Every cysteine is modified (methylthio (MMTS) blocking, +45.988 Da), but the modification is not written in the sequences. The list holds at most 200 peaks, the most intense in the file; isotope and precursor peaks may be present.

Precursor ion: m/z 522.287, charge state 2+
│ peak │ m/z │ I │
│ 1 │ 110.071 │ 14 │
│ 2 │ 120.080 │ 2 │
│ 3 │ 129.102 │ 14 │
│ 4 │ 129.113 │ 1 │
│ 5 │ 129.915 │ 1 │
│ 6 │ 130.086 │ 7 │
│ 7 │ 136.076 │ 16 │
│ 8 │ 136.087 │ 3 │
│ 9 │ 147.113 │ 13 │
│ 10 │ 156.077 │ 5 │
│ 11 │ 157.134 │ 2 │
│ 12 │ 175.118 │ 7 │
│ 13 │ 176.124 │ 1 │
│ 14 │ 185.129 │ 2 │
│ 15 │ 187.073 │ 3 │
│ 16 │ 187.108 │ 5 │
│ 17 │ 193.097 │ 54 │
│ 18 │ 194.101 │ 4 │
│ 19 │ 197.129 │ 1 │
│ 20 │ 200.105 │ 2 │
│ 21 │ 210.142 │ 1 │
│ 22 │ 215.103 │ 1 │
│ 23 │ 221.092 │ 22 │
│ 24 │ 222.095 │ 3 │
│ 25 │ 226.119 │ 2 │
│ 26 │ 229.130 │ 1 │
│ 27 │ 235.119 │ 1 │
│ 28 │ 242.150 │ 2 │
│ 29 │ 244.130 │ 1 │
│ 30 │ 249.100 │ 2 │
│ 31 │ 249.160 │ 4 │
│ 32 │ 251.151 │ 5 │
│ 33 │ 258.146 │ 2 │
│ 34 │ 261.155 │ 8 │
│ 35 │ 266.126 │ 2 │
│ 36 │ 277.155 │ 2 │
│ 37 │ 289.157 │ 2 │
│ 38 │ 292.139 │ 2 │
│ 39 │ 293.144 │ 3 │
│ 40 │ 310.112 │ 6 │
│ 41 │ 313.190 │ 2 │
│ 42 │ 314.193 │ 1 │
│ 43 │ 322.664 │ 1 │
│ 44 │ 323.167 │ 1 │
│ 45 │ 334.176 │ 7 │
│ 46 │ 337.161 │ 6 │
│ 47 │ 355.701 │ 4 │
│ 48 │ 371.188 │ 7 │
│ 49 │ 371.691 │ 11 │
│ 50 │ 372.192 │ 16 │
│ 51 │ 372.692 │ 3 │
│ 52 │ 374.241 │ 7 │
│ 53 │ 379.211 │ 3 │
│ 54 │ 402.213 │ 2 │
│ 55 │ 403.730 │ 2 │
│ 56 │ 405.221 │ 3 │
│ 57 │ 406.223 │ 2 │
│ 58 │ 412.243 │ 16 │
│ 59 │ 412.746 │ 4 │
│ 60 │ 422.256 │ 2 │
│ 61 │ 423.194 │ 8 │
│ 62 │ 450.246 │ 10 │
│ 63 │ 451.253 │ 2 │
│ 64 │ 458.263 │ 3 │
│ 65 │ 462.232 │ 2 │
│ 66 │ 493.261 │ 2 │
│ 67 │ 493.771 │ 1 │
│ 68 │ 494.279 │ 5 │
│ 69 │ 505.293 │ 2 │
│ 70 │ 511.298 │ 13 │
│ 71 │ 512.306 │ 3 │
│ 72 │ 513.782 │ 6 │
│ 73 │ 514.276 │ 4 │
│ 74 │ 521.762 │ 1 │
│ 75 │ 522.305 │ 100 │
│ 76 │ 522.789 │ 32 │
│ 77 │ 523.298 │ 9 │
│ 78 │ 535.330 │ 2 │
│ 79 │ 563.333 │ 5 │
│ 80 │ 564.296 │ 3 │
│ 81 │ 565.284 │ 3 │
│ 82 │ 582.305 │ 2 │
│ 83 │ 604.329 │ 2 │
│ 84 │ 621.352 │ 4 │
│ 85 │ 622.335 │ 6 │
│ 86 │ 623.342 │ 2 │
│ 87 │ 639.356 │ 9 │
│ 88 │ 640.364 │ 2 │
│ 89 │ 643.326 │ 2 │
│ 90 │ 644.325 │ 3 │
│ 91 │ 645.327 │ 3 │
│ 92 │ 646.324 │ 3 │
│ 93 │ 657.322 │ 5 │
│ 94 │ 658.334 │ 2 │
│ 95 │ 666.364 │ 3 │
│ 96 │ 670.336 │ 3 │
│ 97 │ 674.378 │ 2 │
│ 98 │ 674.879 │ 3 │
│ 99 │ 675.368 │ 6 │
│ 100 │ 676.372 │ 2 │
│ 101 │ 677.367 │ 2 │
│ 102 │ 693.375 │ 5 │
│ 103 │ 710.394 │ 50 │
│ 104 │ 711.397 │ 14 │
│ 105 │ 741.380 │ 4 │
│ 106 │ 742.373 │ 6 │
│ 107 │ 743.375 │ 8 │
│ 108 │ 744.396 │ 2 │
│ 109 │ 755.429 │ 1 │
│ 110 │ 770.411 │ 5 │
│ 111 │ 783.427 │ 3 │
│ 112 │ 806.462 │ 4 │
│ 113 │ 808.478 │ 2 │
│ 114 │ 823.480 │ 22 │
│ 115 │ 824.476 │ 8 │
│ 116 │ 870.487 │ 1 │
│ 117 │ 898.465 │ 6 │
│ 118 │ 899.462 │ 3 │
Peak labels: y1 = 147.113, y2 = 261.155, y3 = 374.241, y4 = 511.298, y5 = 639.356, y6 = 710.394, y6(2+) = 355.701, y7 = 823.480, y7(2+) = 412.243, y8(2+) = 493.771, b2 = 221.092, b3 = 334.176, b6 = 670.336, b7 = 783.427, y1-18 = 129.102, y1-17 = 130.086, y2-17 = 244.130, y4-17 = 494.279, y5-17 = 622.335, y6-17 = 693.375, y7-17 = 806.462, y7-17(2+) = 403.730, a2 = 193.097, internal IA-28 = 157.134, internal IA = 185.129, internal AQ = 200.105, internal YI-28 = 249.160, internal HL = 251.151, internal QH = 266.126, internal YI = 277.155, internal IAQ = 313.190, internal AQH = 337.161, internal QHL = 379.211, internal IAQH = 450.246, H immonium = 110.071, Y immonium = 136.076, a2 isotope = 194.101, b2 isotope = 222.095, y7(2+) isotope = 412.746, internal IAQH isotope = 451.253, y4 isotope = 512.306, y5-17 isotope = 623.342, y5 isotope = 640.364, y6 isotope = 711.397, y7 isotope = 824.476
Candidate: GYIAQHLNK - 0.99
Modified residues: none | Bonds covered: 8 of 8 | Protein match: Arginine-hydroxylase NDUFAF5, mitochondrial (Ndufaf5, B2GV71) | Position in protein: 101-109 | Organism: Rattus norvegicus | Precursor neutral mass: 1042.559 Da | Residues whose order the peaks leave open: none

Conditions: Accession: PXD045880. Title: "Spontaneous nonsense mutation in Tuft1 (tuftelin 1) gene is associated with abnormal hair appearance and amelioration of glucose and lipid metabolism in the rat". Species: Rattus norvegicus. Recorded for this sample: strain: BXH6 recombinant inbred; material: liver; genotype: wild type. The protein sample was treated with trypsin for digestion. Fragment spectra were generated by HCD and measured on Orbitrap Exploris 480.